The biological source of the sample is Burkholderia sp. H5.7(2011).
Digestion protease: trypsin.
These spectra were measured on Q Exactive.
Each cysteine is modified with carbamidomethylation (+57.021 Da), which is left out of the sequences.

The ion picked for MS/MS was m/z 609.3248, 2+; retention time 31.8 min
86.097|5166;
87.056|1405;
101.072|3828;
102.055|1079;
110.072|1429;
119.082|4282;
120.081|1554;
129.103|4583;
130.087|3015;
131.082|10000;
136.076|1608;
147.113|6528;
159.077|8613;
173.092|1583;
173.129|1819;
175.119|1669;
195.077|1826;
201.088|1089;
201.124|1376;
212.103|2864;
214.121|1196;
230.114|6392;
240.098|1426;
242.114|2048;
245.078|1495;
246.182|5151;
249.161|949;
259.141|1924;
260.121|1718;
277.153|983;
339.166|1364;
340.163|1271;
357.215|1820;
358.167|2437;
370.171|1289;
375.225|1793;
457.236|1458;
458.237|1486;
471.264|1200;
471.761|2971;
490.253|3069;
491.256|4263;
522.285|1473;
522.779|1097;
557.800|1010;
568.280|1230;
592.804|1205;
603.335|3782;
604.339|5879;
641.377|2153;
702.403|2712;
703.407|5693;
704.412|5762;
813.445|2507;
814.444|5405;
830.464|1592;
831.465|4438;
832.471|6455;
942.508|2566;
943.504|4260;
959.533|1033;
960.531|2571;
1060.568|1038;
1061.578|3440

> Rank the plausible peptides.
{"SATQQVLDEVK": "99%"}

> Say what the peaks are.
y1 147.113; y2 246.182; y3 375.225; y4 490.253; y5 603.335; y6 702.403; y7 830.464; b2 159.077; b3 260.121; y1-H2O 129.103; y1-NH3 130.087; y3-H2O 357.215; y7-NH3 813.445; b3-H2O 242.114; b4-H2O 370.171; a2 131.082; Imm-L/I 86.097; Imm-Q 101.072; Imm-E 102.055

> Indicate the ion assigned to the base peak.
The peak at m/z 131.082 is a2: the first 2 residues (SA), charge 1+, minus CO.

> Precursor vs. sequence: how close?
theoretical_mz=609.3222; error=+4.2 ppm.

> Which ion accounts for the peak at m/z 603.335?
Peak m/z 603.335 -> y5: the last 5 residues (LDEVK), charge 1+.

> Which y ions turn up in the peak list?
y1, y2, y3, y4, y5, y6 and y7.